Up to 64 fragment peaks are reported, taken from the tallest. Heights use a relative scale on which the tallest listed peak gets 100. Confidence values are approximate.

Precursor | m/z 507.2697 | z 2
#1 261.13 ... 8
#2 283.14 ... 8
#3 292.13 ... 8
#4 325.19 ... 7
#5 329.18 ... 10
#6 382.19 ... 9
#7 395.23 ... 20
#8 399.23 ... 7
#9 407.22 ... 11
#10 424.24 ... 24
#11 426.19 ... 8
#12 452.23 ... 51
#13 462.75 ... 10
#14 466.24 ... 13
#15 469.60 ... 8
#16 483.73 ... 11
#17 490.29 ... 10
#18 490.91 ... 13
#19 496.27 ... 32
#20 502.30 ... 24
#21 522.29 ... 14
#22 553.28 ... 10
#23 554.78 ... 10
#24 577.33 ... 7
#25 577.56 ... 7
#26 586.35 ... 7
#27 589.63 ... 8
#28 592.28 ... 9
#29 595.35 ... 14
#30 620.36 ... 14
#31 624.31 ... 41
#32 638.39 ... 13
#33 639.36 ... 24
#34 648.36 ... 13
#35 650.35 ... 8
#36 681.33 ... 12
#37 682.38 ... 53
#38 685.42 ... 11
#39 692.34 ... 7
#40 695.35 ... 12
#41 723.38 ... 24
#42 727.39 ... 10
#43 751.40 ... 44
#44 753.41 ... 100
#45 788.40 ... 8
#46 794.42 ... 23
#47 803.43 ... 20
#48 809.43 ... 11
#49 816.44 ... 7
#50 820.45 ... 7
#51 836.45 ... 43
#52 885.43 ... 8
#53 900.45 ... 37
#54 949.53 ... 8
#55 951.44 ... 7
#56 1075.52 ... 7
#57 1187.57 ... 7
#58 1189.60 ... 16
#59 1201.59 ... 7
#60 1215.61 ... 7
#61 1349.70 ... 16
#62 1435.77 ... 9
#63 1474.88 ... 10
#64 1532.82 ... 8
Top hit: IM[Oxidation]ASVTFTK
Match confidence: near certain
Competing matches: none
Calculated mass: 1012.5263 Da
Precursor mass error: -1.5 ppm
Share of listed intensity explained: 32%
Protein: Protein ecdysoneless homolog (Ecd, Q9CS74)
Species: Mus musculus
Residues the ladder does not order: F7-K9
Labelled peaks: b2 at 261.13, y3 at 395.23, y4 at 496.27, y5-H2O at 577.33, y5 at 595.35, y6 at 682.38, y7 at 753.41, b8-CH4SO at 803.43, y8-CH4SO at 836.45, y8 at 900.45

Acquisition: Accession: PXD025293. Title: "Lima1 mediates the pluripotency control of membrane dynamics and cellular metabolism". The sample originates from Mus musculus. The study examines the role of Lima1 in mouse embryos and pluripotent stem cells, including its control by the naive pluripotency circuit and its function in membrane blebbing and mitochondrial energetics. This proteomics dataset identifies potential Lima1 interactors by proximity-dependent biotinylation followed by enrichment of biotinylated peptides. Sample conditions: treatment: proximity-dependent biotinylation of Lima1 interactors; extract: anti-biotin antibody enrichment of biotinylated peptides. Protease: trypsin. The data come from timsTOF Pro. Multiply charged fragments may be listed at their singly charged m/z, since the data were charge-deconvoluted.